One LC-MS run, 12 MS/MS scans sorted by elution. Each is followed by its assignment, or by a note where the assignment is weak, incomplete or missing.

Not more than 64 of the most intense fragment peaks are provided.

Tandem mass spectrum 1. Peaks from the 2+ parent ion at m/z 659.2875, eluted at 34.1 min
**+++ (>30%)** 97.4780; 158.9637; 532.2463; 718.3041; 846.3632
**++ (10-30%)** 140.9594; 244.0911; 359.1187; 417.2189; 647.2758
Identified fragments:
mz,ion
846.3632,y8
718.3041,y7
532.2463,y5
359.1187,b3
647.2758,y6
244.0911,b2
417.2189,y4
Suggested sequence: NEDIQADN(+0.98)GGQR
Confidence: 99%
Other contenders: none

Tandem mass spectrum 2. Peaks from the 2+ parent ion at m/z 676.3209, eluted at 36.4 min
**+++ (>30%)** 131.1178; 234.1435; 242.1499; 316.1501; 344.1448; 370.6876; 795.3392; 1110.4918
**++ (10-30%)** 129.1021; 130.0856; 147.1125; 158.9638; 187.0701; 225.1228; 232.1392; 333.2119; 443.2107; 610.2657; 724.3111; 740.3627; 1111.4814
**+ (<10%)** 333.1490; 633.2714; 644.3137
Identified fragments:
mz,ion
234.1435,y2
242.1499,b2
1110.4918,y11
795.3392,y8
316.1501,int TDV
225.1228,b2-NH3
610.2657,y6
724.3111,y7
147.1125,y1
130.0856,y1-NH3
129.1021,y1-H2O
Suggested sequence: LQTDVANSSSN(+0.98)SK
Confidence: 98%
Other contenders: none

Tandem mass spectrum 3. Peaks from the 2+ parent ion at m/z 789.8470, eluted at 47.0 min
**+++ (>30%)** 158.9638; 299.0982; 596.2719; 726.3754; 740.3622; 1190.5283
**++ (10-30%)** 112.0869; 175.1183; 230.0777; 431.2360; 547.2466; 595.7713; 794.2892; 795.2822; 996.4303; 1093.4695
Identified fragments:
mz,ion
1190.5283,y10
596.2719,y10(2+) iso1
299.0982,b3-H2O
595.7713,y10(2+)
175.1183,y1
1093.4695,y9
996.4303,y8
112.0869,imm. R-NH3
547.2466,y9(2+)
230.0777,b2
Suggested sequence: DNSAPPPYEESESR isolated at M+1
Confidence: 90%
Other contenders: none

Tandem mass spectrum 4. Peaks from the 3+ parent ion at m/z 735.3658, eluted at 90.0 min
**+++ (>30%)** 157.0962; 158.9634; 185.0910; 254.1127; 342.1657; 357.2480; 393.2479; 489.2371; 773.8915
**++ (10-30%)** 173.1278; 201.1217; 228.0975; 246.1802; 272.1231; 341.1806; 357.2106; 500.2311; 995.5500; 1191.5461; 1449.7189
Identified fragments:
mz,ion
357.2480,y3
773.8915,y14(2+)
254.1127,b3-H2O
157.0962,a2
185.0910,b2
1449.7189,y13
272.1231,b3
995.5500,y9
500.2311,b5
173.1278,int SI-CO
201.1217,int SI
Suggested sequence: SPSIDASPPENNSSHN(+0.98)IVPIK
Confidence: 75%
Other contenders: none

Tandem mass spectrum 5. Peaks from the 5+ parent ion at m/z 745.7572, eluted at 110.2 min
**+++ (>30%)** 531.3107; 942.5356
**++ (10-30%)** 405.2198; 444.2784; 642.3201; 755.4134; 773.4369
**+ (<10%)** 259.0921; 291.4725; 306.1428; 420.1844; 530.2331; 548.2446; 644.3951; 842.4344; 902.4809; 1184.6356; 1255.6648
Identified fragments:
mz,ion
531.3107,y5
444.2784,y4
642.3201,b5
755.4134,b6
773.4369,y7
842.4344,b7
644.3951,y6
902.4809,y8
259.0921,int EE
Suggested sequence: HLDYLLSPTSGPASDKHTQVEEGDDEEELSPLSK isolated at M+1
Confidence: 60%
Other contenders: none

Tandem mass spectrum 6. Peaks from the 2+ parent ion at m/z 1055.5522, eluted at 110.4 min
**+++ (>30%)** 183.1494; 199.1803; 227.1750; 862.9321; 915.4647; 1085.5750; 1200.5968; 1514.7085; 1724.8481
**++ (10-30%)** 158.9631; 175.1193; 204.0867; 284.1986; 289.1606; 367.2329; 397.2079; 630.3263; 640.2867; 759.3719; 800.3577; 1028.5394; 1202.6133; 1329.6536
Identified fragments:
mz,ion
1085.5750,y10
1200.5968,y11
1514.7085,y14
1724.8481,y16
862.9321,y16(2+)
199.1803,a2
915.4647,y8
227.1750,b2
759.3719,y6
630.3263,y5
1028.5394,y9
397.2079,int PIGE
289.1606,y2
284.1986,b3
175.1193,y1
367.2329,b4-H2O
Suggested sequence: IIGTPIGEQN(+0.98)GLGVENNINR isolated at M+1
Confidence: 90%
Other contenders: none

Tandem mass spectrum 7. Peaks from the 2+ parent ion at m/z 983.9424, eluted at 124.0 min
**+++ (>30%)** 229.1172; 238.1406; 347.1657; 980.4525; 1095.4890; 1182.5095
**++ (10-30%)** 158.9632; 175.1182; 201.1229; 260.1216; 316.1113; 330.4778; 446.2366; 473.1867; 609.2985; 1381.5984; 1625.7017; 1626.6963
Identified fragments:
mz,ion
1182.5095,y10
229.1172,b2
347.1657,y3
980.4525,y8
1095.4890,y9
609.2985,y5
201.1229,a2
1381.5984,y12
1626.6963,y14 iso1
1625.7017,y14
446.2366,y4
316.1113,int DEA
175.1182,y1
Suggested sequence: DLIDEAQSN(+0.98)GWQYVGDR
Confidence: 99%
Other contenders: none

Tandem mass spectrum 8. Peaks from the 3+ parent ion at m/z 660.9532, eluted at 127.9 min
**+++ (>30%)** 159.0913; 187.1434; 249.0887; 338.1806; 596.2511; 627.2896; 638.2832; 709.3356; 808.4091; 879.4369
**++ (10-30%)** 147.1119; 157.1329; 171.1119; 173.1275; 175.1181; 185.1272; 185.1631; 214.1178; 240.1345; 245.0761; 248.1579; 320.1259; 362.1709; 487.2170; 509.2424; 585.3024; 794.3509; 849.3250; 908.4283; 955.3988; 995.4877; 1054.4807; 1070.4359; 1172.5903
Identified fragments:
mz,ion
159.0913,imm. W
1070.4359,y8
509.2424,y4
185.1272,b2
157.1329,a2
955.3988,y7
175.1181,y1
Suggested sequence: IADYGLC(+45.99)KDEMWYGNR isolated at M+1
Confidence: 85%
Other contenders: none

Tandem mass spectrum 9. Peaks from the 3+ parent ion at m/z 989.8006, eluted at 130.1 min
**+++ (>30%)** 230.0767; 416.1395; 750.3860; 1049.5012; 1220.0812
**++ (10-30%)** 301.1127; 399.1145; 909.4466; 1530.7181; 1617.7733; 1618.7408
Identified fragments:
mz,ion
1049.5012,y10
230.0767,b2
416.1395,b4
750.3860,y7
1220.0812,y22(2+)
1530.7181,y14
1617.7733,y15
301.1127,b3
399.1145,b4-NH3
Suggested sequence: DNADLPVDPYHLSPQQQPSN(+0.98)NLFGSGR
Confidence: 85%
Other contenders: none

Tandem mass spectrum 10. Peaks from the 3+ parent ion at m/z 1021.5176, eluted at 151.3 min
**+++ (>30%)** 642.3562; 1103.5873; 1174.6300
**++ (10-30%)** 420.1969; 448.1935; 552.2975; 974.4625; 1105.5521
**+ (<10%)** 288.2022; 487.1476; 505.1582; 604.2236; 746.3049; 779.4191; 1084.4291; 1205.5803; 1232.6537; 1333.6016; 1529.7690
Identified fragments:
mz,ion
1103.5873,y9
642.3562,y5
1174.6300,y10
420.1969,a5
974.4625,b10
448.1935,b5
552.2975,y9(2+)
1333.6016,b13
779.4191,y6
288.2022,y2
Suggested sequence: VN(-17.03)GGHPVTTQMVETVQNLAPNLHPEQIR
Confidence: 35%
Other contenders: none

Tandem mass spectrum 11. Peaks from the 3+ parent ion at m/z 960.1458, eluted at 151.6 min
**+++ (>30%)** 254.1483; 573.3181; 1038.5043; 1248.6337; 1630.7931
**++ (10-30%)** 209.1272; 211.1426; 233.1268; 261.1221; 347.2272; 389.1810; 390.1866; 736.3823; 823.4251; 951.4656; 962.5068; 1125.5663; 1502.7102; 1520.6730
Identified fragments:
mz,ion
1248.6337,y11
573.3181,y5
1038.5043,y9
1630.7931,b13
233.1268,int YP-CO
823.4251,y7
1502.7102,b12
211.1426,int PI
261.1221,int YP
1125.5663,b9
736.3823,y6
951.4656,y8
962.5068,b8
347.2272,y3
Suggested sequence: IFRPGDYIYTFEQPISQSYPESIK
Confidence: 90%
Other contenders: none
Peptide ends: one end was not made by the enzyme

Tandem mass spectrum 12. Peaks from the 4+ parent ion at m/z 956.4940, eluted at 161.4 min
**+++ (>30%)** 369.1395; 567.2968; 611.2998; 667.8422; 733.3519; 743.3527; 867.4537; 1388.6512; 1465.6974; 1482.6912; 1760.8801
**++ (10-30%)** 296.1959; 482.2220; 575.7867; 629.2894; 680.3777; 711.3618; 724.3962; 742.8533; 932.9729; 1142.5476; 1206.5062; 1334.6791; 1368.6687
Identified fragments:
mz,ion
1465.6974,y13
867.4537,b17(2+)
611.2998,b12(2+)
733.3519,y13(2+)
1760.8801,y16
667.8422,b13(2+)
296.1959,int VVP
1334.6791,b13
575.7867,b11(2+)
1368.6687,y12
932.9729,b18(2+)
724.3962,b14(2+)
Suggested sequence: AHVYTHEAAGLAILSQAMVVPVVPSN(+0.98)GDYLTLEDIK
Confidence: 60%
Other contenders: none

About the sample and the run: In terms of species, the sample is from Saccharomyces cerevisiae. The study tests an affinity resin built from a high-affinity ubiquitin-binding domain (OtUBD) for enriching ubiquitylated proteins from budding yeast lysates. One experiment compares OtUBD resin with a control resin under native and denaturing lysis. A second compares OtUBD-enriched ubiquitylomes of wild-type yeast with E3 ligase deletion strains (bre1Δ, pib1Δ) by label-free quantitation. Yeast grown in YPD to mid-log phase and lysed by cryogrinding with NEM. Lysate was native or urea-denatured, then pulled down with OtUBD or control resin and eluted with glycine pH 2.5. Proteins were MMTS-alkylated, trypsin-digested and analysed by LC-MS/MS on a Q Exactive. Recorded for this sample: material: whole cell lysate, affinity pulldown eluate; medium: YPD; time: mid-exponential phase. Protein cleavage by trypsin. Recorded on Q Exactive.